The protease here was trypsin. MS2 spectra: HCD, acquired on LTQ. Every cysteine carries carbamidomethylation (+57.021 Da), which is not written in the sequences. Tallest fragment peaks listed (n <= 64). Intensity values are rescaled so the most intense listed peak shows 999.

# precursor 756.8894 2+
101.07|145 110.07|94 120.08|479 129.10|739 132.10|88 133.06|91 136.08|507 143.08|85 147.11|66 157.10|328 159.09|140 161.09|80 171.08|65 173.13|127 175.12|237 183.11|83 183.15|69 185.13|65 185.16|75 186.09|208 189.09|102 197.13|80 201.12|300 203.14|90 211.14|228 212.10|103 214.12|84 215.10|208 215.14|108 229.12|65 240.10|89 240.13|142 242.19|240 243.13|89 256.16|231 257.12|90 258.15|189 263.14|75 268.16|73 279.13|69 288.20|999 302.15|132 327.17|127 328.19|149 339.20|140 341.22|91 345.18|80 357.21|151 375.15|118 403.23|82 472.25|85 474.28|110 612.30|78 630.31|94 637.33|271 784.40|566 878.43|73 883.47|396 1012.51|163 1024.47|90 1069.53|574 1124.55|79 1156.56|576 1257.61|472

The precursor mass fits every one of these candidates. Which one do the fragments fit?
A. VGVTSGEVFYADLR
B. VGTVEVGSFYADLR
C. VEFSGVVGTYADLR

Option A: VGVTSGEVFYADLR.

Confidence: 0.99
Fragment assignments:
y1: 175.12
y2: 288.20
y3: 403.23
y5: 637.33
y6: 784.40
y7: 883.47
y8: 1012.51
y9: 1069.53
y10: 1156.56
y11: 1257.61
b2: 157.10
b3: 256.16
b4: 357.21
b7: 630.31
b4-H2O: 339.20
b7-H2O: 612.30
a2: 129.10
int. TS-CO: 161.09
int. TS-H2O: 171.08
int. VT-CO: 173.13
int. VT-H2O: 183.11
int. TS: 189.09
int. VT: 201.12
int. EV: 229.12
int. GVT-H2O: 240.13
int. GVT: 258.15
int. GVTS: 345.18
int. TSGE: 375.15
imm(F): 120.08
imm(Y): 136.08